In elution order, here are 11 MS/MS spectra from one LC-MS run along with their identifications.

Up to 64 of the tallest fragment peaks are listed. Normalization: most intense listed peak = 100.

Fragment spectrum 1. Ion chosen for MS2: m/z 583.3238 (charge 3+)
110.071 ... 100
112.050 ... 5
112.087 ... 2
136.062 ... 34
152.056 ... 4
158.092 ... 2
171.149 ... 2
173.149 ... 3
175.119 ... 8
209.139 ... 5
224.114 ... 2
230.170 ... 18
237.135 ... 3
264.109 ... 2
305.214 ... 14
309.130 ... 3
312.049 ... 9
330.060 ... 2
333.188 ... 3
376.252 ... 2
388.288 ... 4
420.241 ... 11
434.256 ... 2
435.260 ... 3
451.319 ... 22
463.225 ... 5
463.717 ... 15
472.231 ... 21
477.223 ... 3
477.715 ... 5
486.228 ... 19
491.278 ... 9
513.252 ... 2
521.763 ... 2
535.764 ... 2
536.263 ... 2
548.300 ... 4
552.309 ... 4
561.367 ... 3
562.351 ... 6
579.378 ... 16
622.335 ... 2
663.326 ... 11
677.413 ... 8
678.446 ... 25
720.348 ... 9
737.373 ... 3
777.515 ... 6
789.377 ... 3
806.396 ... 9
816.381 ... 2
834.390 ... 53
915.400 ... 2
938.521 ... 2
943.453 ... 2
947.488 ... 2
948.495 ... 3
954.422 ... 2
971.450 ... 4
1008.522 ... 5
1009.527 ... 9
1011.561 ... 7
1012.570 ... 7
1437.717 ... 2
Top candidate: [TMTpro]-DQN[Deamidated]GNHVVQK[TMTpro]
Probability correct: 99%
Precursor error: -0.8 ppm
Fragment ions: Imm-H at 110.071; b(5) at 834.390; y(3) at 678.446; y(1) at 451.319; b(6) 2+ at 486.228; y(2) at 579.378; cleaved tag at 305.214; b(1) at 420.241; b(3) at 663.326; a(5) at 806.396; b(4) at 720.348; y(2)-NH3 at 562.351; y(4) at 777.515; HV-CO internal at 209.139; b(6)-NH3 2+ at 477.715; b(2) at 548.300; b(6) at 971.450; GNH internal at 309.130; y(2)-H2O at 561.367; b(6)-H2O 2+ at 477.223; HV internal at 237.135; b(7) 2+ M+1 at 536.263; b(7) 2+ at 535.764; a(6) at 943.453; b(6)-NH3 at 954.422; b(5)-H2O at 816.381

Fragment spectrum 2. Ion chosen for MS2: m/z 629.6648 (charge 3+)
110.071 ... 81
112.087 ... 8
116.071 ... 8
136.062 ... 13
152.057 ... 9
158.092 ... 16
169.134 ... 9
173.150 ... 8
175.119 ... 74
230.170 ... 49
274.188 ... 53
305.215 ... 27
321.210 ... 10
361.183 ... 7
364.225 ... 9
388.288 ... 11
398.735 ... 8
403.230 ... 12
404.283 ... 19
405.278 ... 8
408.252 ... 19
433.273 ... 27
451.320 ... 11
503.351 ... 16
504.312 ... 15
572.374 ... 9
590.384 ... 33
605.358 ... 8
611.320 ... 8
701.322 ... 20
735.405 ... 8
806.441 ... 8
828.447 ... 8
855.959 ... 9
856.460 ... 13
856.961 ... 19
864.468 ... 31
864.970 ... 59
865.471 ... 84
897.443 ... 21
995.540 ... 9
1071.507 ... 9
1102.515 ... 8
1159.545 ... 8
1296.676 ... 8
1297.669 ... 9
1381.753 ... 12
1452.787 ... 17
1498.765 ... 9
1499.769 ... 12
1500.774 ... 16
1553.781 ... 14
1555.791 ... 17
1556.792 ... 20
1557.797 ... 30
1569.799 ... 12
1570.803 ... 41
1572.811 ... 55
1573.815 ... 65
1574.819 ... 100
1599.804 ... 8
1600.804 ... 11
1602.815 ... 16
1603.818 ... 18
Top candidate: [TMTpro]-VVSHSSSPVGGPEGER with an M+2 precursor
Probability correct: 99%
Fragment ions: Imm-H at 110.071; y(1) at 175.119; b(3) at 590.384; cleaved tag at 305.215; y(9) at 897.443; y(7) at 701.322; b(1) at 404.283; b(2) at 503.351; y(1)-NH3 at 158.092; b(3)-H2O at 572.374; b(4) 2+ at 364.225; y(11) at 1071.507; Imm-R-NH3 at 112.087; b(5)-H2O 2+ at 398.735; y(3) at 361.183

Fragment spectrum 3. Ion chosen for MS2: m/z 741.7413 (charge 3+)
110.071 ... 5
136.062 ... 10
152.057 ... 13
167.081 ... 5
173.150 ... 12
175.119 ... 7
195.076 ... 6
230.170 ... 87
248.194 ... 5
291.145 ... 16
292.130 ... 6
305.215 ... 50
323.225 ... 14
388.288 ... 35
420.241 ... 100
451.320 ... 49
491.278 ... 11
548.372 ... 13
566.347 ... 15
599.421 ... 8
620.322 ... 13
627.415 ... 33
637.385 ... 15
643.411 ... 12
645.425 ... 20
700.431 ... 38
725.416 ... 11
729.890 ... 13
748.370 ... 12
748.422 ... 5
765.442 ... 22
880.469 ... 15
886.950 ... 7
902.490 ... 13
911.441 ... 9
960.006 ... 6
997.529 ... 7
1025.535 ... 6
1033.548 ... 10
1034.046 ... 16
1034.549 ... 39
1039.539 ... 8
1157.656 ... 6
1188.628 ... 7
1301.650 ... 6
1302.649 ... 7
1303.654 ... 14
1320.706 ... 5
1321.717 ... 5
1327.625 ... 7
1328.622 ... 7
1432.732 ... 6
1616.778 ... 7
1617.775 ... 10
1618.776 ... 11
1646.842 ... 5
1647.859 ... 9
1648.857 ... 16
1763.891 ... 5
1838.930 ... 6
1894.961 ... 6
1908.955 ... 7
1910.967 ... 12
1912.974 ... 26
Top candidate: [TMTpro]-N[Deamidated]AEQYK[TMTpro]DQADK[TMTpro]
Probability correct: 99%
Precursor error: +0.9 ppm
Fragment ions: b(1) at 420.241; cleaved tag at 305.215; y(1) at 451.320; y(4) at 765.442; y(3) at 637.385; y(5) at 880.469; y(2) at 566.347; y(10) 2+ at 902.490; b(3) at 620.322; b(7) 2+ at 729.890; b(2) at 491.278; b(5) at 911.441; b(10) 2+ at 886.950; y(4)-NH3 at 748.422

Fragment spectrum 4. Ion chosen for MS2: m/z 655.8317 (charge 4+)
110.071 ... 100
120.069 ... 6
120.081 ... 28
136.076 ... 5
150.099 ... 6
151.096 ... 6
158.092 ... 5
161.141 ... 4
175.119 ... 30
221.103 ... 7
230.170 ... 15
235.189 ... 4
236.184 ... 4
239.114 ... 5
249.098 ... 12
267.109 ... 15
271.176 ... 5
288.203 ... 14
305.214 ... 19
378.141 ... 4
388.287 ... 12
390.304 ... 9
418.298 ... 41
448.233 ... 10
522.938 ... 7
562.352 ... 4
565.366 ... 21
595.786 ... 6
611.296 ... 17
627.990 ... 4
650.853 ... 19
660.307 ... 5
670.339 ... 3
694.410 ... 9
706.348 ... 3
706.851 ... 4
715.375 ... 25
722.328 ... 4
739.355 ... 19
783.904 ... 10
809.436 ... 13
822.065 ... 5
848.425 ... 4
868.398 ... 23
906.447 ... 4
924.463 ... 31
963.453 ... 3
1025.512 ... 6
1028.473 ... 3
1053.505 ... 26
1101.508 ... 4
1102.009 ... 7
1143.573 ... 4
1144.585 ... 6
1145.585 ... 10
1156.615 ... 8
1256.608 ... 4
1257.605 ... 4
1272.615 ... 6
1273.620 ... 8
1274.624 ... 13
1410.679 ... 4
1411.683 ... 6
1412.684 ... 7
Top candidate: [TMTpro]-LFEDDEHEK[TMTpro]EQYC[Carbamidomethyl]IR with an M+1 precursor
Probability correct: 99%
Fragment ions: Imm-H at 110.071; b(1) at 418.298; b(5) at 924.463; y(1) at 175.119; Imm-F at 120.081; b(6) at 1053.505; y(8) 2+ at 715.375; y(6) at 868.398; b(2) at 565.366; cleaved tag at 305.214; y(5) at 739.355; y(7) 2+ at 650.853; y(4) at 611.296; EH internal at 267.109; y(2) at 288.203; b(4) at 809.436; EH-H2O internal at 249.098; y(3) at 448.233; y(9) 2+ at 783.904; b(3) at 694.410; a(1) at 390.304; y(9) 3+ at 522.938; y(14) 2+ M+1 at 1102.009; b(7) 2+ at 595.786; a(6) at 1025.512; EH-CO internal at 239.114; y(1)-NH3 at 158.092; Imm-Y at 136.076; y(2)-NH3 at 271.176; b(8) 2+ at 660.307; EK[TMTpro] internal at 562.352; y(5)-NH3 at 722.328; y(10) 2+ at 848.425; y(14) 2+ at 1101.508; b(5)-H2O at 906.447; y(12) 2+ at 963.453; b(11) 3+ at 670.339

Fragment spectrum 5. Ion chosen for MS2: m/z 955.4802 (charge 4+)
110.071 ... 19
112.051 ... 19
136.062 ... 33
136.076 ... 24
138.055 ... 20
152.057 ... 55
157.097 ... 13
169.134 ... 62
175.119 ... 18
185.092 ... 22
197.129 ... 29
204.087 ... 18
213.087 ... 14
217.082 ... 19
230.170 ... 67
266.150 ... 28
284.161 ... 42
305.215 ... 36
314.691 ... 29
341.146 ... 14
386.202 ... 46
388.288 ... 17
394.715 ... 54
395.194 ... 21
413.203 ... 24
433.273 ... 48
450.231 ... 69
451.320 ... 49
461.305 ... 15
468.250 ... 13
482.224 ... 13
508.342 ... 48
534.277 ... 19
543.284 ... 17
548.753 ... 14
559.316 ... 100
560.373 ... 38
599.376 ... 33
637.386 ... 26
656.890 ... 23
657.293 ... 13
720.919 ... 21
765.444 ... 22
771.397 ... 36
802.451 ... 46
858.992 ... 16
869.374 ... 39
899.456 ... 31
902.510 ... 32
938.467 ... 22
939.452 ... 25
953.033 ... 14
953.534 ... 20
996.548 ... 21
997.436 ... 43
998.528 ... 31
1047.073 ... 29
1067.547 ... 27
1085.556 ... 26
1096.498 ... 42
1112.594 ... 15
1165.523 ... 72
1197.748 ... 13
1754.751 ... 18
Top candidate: [TMTpro]-QGS[Phospho]PDQVSPVSEMTSTSLYQDK[TMTpro]QEGK[TMTpro]
Probability correct: 98%
Precursor error: +0.4 ppm
Fragment ions: b(3)-H3PO4 at 559.316; b(8)-H2O at 1165.523; PV-CO internal at 169.134; y(1) at 451.320; y(2) at 508.342; b(1) at 433.273; y(8) 2+ at 802.451; b(6) at 997.436; b(7) at 1096.498; VSP internal at 284.161; b(5) at 869.374; cleaved tag at 305.215; b(5)-H3PO4 at 771.397; y(5) 2+ at 599.376; y(10) 2+ at 902.510; b(7)-H3PO4 at 998.528; b(6)-H3PO4 at 899.456; y(13) 2+ at 1047.073; PV internal at 197.129; VSP-H2O internal at 266.150; b(8)-H3PO4 at 1085.556; y(3) at 637.386; Imm-Y at 136.076; PVSE internal at 413.203; y(6) 2+ at 656.890; SP internal at 185.092; y(4) at 765.444; y(7) 2+ at 720.919; y(12) 2+ at 996.548; y(11) 2+ M+1 at 953.534; SE internal at 217.082; y(9) 2+ at 858.992; y(14) 2+ at 1112.594; y(11) 2+ at 953.033; PD internal at 213.087; PDQ internal at 341.146; b(3) at 657.293; SP-CO internal at 157.097; y(5) at 1197.748

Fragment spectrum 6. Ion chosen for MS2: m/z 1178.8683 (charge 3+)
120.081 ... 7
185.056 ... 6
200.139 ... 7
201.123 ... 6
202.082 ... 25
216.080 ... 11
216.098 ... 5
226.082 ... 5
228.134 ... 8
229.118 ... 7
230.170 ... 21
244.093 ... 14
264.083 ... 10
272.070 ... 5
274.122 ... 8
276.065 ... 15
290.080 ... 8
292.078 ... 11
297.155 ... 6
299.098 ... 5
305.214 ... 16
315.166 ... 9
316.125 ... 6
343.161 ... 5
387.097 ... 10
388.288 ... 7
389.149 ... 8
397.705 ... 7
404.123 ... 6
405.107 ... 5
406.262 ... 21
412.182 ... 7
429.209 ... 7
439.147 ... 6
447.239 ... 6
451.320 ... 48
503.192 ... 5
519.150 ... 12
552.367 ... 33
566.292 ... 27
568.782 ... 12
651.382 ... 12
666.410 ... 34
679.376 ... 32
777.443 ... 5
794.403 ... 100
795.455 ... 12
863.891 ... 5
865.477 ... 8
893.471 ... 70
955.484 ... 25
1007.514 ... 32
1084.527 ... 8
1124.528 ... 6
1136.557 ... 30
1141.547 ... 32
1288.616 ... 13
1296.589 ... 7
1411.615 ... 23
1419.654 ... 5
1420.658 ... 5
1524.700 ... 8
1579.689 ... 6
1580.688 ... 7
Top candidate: [TMTpro]-TC[Carbamidomethyl]IDVNEC[Carbamidomethyl]DLNSNIC[Carbamidomethyl]MFGEC[Carbamidomethyl]ENTK[TMTpro] with an M+3 precursor
Probability correct: 98%
Fragment ions: b(4) at 794.403; b(5) at 893.471; y(1) at 451.320; y(3) at 666.410; y(2) at 552.367; y(7) at 1141.547; b(3) at 679.376; b(6) at 1007.514; b(7) at 1136.557; b(2) at 566.292; NS internal at 202.082; y(5) at 955.484; b(9) at 1411.615; b(1) at 406.262; cleaved tag at 305.214; C[Carbamidomethyl]D internal at 276.065; NE internal at 244.093; y(8) at 1288.616; a(3) at 651.382; y(4) at 795.455; NEC[Carbamidomethyl]D internal at 519.150; C[Carbamidomethyl]M internal at 292.078; C[Carbamidomethyl]M-CO internal at 264.083; EC[Carbamidomethyl]D-H2O internal at 387.097; LNS internal at 315.166; C[Carbamidomethyl]ID internal at 389.149; LN internal at 228.134; a(5) at 865.477; C[Carbamidomethyl]I internal at 274.122; b(10) at 1524.700; EC[Carbamidomethyl] internal at 290.080; y(6) at 1084.527; LNSN internal at 429.209; Imm-F at 120.081; b(8) at 1296.589; LN-CO internal at 200.139; y(10) M+1 at 1580.688; ID internal at 229.118; C[Carbamidomethyl]MF internal at 439.147; NSN internal at 316.125; LNS-H2O internal at 297.155; y(7)-NH3 at 1124.528; ID-CO internal at 201.123; NEC[Carbamidomethyl] internal at 404.123; y(10) at 1579.689; EC[Carbamidomethyl]-H2O internal at 272.070; EC[Carbamidomethyl]D internal at 405.107; y(4)-H2O at 777.443; NE-H2O internal at 226.082; NT internal at 216.098; y(9) M+1 at 1420.658; y(9) at 1419.654; VNE internal at 343.161; VNEC[Carbamidomethyl] internal at 503.192

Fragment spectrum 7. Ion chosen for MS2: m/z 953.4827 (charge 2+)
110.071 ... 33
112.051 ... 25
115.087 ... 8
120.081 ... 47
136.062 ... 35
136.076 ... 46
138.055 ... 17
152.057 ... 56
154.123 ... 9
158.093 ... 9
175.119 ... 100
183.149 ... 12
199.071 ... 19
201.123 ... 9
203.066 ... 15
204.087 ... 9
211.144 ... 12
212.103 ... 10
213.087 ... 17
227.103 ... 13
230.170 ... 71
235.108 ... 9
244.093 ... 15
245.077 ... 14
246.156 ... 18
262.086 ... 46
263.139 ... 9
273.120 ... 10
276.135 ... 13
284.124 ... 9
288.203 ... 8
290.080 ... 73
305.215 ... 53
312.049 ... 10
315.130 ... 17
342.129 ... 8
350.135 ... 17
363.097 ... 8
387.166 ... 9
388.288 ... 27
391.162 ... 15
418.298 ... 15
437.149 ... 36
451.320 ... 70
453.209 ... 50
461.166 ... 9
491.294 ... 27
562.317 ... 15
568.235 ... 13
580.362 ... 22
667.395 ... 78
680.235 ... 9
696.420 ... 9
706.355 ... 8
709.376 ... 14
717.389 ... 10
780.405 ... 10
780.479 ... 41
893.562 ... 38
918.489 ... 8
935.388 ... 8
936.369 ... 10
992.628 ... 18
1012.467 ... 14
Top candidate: C[Carbamidomethyl]EFQDAYVLLSEK[TMTpro]
Probability correct: 99%
Precursor error: -0.3 ppm
Fragment ions: y(3) at 667.395; b(2) at 290.080; y(1) at 451.320; cleaved tag at 305.215; Imm-F at 120.081; Imm-Y at 136.076; a(2) at 262.086; y(4) at 780.479; y(5) at 893.562; b(3) at 437.149; y(2) at 580.362; y(6) at 992.628; DAY internal at 350.135; QDA internal at 315.130; FQD internal at 391.162; b(5) at 680.235

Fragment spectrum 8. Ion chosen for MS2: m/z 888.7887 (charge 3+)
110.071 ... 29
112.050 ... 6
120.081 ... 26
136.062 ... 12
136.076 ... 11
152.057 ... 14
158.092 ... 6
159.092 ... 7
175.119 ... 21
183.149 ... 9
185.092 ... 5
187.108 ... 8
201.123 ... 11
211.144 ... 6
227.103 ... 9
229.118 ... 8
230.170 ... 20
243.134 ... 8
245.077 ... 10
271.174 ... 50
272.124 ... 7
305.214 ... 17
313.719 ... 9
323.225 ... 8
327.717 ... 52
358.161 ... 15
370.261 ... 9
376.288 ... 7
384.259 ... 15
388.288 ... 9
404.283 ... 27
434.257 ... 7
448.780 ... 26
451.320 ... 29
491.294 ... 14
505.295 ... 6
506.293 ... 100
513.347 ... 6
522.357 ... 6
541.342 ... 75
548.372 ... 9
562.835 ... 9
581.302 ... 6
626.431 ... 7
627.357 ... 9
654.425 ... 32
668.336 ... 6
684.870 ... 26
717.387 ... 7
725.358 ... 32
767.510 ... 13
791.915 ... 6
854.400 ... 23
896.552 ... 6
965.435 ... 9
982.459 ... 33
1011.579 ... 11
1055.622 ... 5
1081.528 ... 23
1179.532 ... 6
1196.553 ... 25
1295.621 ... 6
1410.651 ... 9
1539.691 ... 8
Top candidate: [TMTpro]-VHIIEDLEDVDVQEGSSATFR with an M+1 precursor
Probability correct: 99%
Fragment ions: b(6) 2+ at 506.293; b(2) at 541.342; b(3) 2+ at 327.717; b(2) 2+ at 271.174; y(9) at 982.459; y(7) at 725.358; b(3) at 654.425; Imm-H at 110.071; b(1) at 404.283; Imm-F at 120.081; b(9) 2+ at 684.870; b(5) 2+ at 448.780; y(11) at 1196.553; y(10) at 1081.528; y(8) at 854.400; y(1) at 175.119; cleaved tag at 305.214; b(4) 2+ at 384.259; IED internal at 358.161; b(4) at 767.510; DL-CO internal at 201.123; b(6) at 1011.579; ED internal at 245.077; b(8) 2+ at 627.357; y(13) at 1410.651; y(9)-NH3 at 965.435; b(7) 2+ at 562.835; DL internal at 229.118; IE internal at 243.134; y(14) at 1539.691; a(1) at 376.288; a(3) at 626.431; y(12) at 1295.621; y(6) at 668.336; b(5) at 896.552; y(1)-NH3 at 158.092; a(2) at 513.347; b(11) 2+ at 791.915; y(5) at 581.302; y(11)-NH3 at 1179.532

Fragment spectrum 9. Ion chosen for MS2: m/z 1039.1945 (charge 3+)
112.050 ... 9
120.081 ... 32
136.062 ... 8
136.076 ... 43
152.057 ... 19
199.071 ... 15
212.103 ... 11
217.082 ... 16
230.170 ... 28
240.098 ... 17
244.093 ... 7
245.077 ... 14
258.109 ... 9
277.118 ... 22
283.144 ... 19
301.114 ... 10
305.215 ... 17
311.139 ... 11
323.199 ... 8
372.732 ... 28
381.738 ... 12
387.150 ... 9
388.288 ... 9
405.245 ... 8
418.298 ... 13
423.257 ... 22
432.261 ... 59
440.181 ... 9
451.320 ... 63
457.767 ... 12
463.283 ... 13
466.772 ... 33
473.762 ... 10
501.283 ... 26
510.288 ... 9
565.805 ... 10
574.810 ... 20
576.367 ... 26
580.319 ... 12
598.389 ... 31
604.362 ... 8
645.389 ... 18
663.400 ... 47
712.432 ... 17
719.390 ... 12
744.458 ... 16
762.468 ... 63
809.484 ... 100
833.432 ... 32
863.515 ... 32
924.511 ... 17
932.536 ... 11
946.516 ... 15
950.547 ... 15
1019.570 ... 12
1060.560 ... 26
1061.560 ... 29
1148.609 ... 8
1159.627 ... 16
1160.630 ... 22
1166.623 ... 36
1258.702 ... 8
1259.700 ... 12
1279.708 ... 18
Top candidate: [TMTpro]-GTLSVTSSELYFEVDEEDPNFK[TMTpro] with an M+1 precursor
Probability correct: 99%
Fragment ions: y(4) at 809.484; b(5) at 762.468; y(1) at 451.320; b(4) at 663.400; Imm-Y at 136.076; b(9) at 1166.623; Imm-F at 120.081; b(6) at 863.515; y(2) at 598.389; b(3) at 576.367; FE internal at 277.118; YF-CO internal at 283.144; b(10) at 1279.708; b(4)-H2O at 645.389; y(5) at 924.511; cleaved tag at 305.215; y(3) at 712.432; SE internal at 217.082; b(5)-H2O at 744.458; SE-H2O internal at 199.071; b(7) at 950.547; DE internal at 245.077; b(2) at 463.283; b(8)-H2O at 1019.570; YF internal at 311.139; PN internal at 212.103; b(7)-H2O at 932.536; YFE internal at 440.181; b(9)-H2O at 1148.609; y(4) 2+ at 405.245

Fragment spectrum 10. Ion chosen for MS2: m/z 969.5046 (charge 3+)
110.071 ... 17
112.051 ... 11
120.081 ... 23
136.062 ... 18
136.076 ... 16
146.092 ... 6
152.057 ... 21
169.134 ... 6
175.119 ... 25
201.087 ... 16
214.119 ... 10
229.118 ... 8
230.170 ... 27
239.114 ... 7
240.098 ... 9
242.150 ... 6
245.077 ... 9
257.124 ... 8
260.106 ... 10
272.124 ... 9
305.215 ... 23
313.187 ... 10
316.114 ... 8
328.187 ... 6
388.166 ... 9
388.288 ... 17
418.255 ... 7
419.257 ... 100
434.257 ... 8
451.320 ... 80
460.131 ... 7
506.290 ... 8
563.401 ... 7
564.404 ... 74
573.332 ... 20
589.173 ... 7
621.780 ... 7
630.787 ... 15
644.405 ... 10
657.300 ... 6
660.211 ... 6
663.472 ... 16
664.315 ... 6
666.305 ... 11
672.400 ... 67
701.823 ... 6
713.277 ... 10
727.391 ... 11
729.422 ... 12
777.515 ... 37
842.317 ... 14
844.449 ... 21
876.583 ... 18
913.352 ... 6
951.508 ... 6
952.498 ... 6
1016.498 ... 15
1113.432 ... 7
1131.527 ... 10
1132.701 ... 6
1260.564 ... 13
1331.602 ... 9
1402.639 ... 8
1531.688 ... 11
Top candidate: [TMTpro]-NPGVGNGDDEAAELMQQVNVLK[TMTpro]
Probability correct: 90%
Precursor error: -6.2 ppm
Fragment ions: b(1) at 419.257; y(1) at 451.320; y(2) at 564.404; b(4) at 672.400; y(4) at 777.515; cleaved tag at 305.215; b(3) at 573.332; y(5) at 876.583; EA internal at 201.087; y(3) at 663.472; b(5) at 729.422; MQ internal at 260.106; VN internal at 214.119; a(4) at 644.405; VNV internal at 313.187; EAA internal at 272.124; DE internal at 245.077; MQQ internal at 388.166; QQ internal at 257.124; DEA internal at 316.114; y(7) at 1132.701

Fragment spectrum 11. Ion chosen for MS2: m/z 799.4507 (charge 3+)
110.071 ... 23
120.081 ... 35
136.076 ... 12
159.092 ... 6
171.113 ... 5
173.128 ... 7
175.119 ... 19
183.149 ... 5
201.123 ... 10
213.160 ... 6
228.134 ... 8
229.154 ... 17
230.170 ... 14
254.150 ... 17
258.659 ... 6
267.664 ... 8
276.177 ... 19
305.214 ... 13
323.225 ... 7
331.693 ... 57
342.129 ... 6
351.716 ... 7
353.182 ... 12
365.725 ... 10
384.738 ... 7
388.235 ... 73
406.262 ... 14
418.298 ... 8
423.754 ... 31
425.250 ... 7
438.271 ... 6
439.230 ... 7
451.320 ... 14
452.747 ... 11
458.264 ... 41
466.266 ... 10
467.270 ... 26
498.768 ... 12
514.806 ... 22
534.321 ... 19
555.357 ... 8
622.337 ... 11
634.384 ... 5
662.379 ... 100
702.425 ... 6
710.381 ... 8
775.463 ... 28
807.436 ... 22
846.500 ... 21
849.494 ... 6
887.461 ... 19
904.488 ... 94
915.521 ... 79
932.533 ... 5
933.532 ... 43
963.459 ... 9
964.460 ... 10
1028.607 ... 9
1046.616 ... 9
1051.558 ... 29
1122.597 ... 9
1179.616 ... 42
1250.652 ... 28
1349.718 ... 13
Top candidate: [TMTpro]-TQQLASIVAGAFPPSAIYTR with an M+1 precursor
Probability correct: 99%
Fragment ions: b(3) at 662.379; y(8) at 904.488; b(6)-H2O at 915.521; b(6) at 933.532; y(11) at 1179.616; Imm-F at 120.081; y(9) at 1051.558; y(12) at 1250.652; b(4) at 775.463; y(7) at 807.436; b(5) at 846.500; y(8)-NH3 at 887.461; b(2) at 534.321; y(1) at 175.119; b(1) at 406.262; cleaved tag at 305.214; y(13) at 1349.718; PPSA internal at 353.182; Imm-Y at 136.076; y(8) 2+ at 452.747; SI internal at 201.123; PPSAI internal at 466.266; b(7) at 1046.616; y(10) at 1122.597; b(7)-H2O at 1028.607; VAG internal at 228.134; y(6) at 710.381; y(3) at 439.230; SI-CO internal at 173.128; IV internal at 213.160; VA internal at 171.113; a(3) at 634.384

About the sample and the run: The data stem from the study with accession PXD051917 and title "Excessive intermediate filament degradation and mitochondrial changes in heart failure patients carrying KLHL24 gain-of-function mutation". Sample organism: Homo sapiens. Enzyme: trypsin. Measured on Orbitrap Exploris 480 (HCD).